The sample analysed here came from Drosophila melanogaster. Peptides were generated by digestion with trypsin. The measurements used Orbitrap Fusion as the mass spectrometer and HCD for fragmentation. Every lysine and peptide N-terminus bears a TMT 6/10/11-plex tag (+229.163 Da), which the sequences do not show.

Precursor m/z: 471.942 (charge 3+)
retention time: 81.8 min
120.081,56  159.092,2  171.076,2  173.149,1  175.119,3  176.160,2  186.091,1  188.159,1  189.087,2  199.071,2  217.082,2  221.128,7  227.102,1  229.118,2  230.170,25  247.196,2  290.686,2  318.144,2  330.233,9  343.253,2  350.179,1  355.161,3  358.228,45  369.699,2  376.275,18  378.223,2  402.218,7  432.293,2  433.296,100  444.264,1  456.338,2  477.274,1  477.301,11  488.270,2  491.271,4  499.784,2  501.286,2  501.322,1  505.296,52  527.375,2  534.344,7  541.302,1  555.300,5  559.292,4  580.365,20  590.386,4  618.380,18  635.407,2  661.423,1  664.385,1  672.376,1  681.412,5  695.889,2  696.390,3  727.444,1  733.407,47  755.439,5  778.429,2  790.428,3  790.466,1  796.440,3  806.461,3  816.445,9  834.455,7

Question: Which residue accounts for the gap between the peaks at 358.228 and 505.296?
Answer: A gap of 147.068 fits phenylalanine (F), residue mass 147.068.

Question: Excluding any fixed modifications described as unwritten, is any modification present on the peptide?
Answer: No, none to report.

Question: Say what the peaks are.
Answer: 120.081: immonium F, 189.087: int DT-CO, 199.071: int DT-H2O, 217.082: int DT, 229.118: int LD, 230.170: tag ion, 290.686: y3^2+, 330.233: a1, 358.228: b1, 376.275: y1, 433.296: y2, 477.301: a2, 488.270: b2-NH3, 505.296: b2, 580.365: y3, 590.386: a3, 618.380: b3, 664.385: y4-NH3, 681.412: y4, 733.407: b4, 778.429: y5-H2O, 796.440: y5, 806.461: a5, 816.445: b5-H2O, 834.455: b5

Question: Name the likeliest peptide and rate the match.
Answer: QFLDTFGK - 99%

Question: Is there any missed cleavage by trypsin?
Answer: Count: 0.

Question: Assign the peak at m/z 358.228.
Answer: At m/z 358.228 the ion is b1, which denotes the first residue (Q), charge 1+.